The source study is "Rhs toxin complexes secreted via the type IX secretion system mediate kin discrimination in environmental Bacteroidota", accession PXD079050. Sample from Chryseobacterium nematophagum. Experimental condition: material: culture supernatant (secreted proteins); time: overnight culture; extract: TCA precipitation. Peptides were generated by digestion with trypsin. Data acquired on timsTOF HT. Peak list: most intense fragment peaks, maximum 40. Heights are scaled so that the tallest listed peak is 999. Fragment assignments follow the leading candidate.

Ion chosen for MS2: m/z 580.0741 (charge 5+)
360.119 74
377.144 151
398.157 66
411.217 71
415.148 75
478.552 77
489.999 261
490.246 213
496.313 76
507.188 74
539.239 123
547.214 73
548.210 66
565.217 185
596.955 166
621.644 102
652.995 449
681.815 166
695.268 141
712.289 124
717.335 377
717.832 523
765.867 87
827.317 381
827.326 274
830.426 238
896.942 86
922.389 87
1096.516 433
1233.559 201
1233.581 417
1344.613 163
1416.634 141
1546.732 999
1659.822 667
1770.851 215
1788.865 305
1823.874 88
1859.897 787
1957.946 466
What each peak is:
1096.516  y9
1233.581  y10 +H
681.815  y11^2 +E
717.335  y12^2 +A
478.552  y12^3
1546.732  y13 +L
1659.822  y14 +L
830.426  y14^2
1788.865  y15 +E
596.955  y15^3
1859.897  y16 +A
652.995  y17^3 +P
565.217  b5
712.289  b6 +F
827.317  b7 +D
1344.613  y11-H2O
1416.634  y12-NH3
1770.851  y15-H2O
547.214  b5-H2O
695.268  b6-NH3
922.389  b8-H2O
377.144  int(DFN)
717.832  y12^2 13C
Match: TSDFNFDLPAELLAEHPSEHRDEAR (99%)
Modified residues: none | Mass error: -2.8 ppm | Intensity explained: 75% | Protein match: S-adenosylmethionine:tRNA ribosyltransferase-isomerase (queA, A0A3M7LDS9) | Species: Chryseobacterium nematophagum | Neutral mass: 2895.334 Da | Order not shown by the fragments: T1-N5, P17-R25